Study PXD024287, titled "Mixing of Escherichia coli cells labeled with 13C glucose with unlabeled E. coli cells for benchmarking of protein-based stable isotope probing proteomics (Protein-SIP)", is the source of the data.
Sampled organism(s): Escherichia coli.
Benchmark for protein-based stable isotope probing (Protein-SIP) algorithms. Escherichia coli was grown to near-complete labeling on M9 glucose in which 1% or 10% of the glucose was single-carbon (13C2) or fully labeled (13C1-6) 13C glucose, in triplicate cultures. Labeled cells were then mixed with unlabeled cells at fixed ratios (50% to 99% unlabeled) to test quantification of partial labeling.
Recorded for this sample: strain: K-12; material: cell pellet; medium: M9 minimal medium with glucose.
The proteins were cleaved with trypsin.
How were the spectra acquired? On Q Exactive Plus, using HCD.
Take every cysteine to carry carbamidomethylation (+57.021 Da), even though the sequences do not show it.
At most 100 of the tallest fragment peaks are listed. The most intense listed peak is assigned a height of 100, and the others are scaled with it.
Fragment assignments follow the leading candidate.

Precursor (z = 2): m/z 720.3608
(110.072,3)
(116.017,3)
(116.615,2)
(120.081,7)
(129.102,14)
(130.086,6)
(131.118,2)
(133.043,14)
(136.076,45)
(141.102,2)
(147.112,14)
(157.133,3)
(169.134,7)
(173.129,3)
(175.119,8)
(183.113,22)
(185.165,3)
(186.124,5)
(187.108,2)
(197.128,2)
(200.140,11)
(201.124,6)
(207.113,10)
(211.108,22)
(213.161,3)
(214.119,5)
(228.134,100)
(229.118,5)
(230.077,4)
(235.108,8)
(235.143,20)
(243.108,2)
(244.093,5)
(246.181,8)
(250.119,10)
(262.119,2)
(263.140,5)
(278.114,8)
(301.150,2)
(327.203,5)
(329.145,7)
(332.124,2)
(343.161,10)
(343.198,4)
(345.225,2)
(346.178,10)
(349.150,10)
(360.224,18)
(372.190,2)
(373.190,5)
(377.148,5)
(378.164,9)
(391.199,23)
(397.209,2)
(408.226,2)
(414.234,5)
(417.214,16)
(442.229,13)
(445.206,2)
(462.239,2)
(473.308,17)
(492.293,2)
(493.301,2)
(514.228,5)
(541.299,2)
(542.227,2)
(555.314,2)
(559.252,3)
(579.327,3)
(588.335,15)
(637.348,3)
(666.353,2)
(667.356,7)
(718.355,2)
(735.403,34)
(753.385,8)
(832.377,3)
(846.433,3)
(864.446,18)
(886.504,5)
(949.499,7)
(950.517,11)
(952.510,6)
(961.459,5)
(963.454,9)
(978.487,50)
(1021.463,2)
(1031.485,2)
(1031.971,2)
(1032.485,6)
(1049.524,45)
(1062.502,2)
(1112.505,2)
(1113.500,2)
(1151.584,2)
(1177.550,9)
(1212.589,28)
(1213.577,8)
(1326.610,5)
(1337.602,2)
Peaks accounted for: {"147.112": "y1", "246.181": "y2", "360.224": "y3", "473.308": "y4", "588.335": "y5", "735.403": "y6", "864.446": "y7", "978.487": "y8", "1049.524": "y9", "1212.589": "y10", "228.134": "b2", "391.199": "b3", "462.239": "b4", "129.102": "y1-H2O", "130.086": "y1-NH3", "343.198": "y3-NH3", "846.433": "y7-H2O", "961.459": "y8-NH3", "211.108": "b2-NH3", "373.190": "b3-H2O", "445.206": "b4-NH3", "559.252": "b5-NH3", "200.140": "a2", "186.124": "internal NV-CO", "201.124": "internal DL-CO", "207.113": "internal YA-CO", "214.119": "internal NV", "229.118": "internal DL", "235.108": "internal YA", "244.093": "internal NE", "250.119": "internal NY-CO", "278.114": "internal NY", "327.203": "internal LNV", "343.161": "internal DLN", "349.150": "internal NYA", "442.229": "internal DLNV", "120.081": "immonium F", "136.076": "immonium Y"}
Proposed peptide: LNYANEFDLNVK (99%)
Theoretical neutral mass: 1438.7092 Da; Precursor mass error: -1.5 ppm; Share of listed intensity explained: 67%; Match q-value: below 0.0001; Source protein: Outer membrane protease OmpP (ompP, P34210); Location: 126-137; Residues the ladder does not order: L1-N2